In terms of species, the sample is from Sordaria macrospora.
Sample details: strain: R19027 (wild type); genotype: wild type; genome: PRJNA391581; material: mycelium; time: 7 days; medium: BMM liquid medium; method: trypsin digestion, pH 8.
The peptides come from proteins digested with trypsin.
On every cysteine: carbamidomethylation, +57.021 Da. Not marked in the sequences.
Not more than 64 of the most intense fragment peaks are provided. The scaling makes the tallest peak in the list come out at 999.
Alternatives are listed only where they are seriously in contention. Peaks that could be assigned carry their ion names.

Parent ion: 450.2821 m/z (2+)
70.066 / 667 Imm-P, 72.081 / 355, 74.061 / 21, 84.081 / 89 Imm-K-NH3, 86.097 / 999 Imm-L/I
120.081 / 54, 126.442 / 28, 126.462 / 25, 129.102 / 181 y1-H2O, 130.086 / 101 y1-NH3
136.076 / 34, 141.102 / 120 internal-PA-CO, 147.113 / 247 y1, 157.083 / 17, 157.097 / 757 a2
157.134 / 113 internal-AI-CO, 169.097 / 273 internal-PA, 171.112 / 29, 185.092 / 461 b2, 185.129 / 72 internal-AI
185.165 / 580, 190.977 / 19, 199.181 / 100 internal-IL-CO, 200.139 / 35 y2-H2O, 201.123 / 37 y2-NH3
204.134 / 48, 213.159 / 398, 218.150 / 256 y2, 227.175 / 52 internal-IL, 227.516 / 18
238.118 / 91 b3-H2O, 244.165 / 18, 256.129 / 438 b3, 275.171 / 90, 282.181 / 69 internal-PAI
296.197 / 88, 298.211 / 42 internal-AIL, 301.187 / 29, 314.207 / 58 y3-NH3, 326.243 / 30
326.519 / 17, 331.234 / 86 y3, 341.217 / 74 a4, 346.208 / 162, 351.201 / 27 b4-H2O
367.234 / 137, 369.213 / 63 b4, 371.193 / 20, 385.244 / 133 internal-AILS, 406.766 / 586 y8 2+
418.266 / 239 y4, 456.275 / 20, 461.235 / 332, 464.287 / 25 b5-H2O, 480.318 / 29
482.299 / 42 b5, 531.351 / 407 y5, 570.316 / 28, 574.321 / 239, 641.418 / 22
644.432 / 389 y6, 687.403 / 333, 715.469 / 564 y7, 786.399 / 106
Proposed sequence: SPAILSIAK
ID confidence: very high
Modified residues: none
Monoisotopic mass: 898.5488 Da
Precursor mass error: +1.0 ppm
Explained intensity: 70%
Bond coverage: 8 of 8
Taxon: Sordaria macrospora
Precursor neutral mass: 898.550 Da
Peptide ends: one end was not made by the enzyme
Residues the ladder does not order: none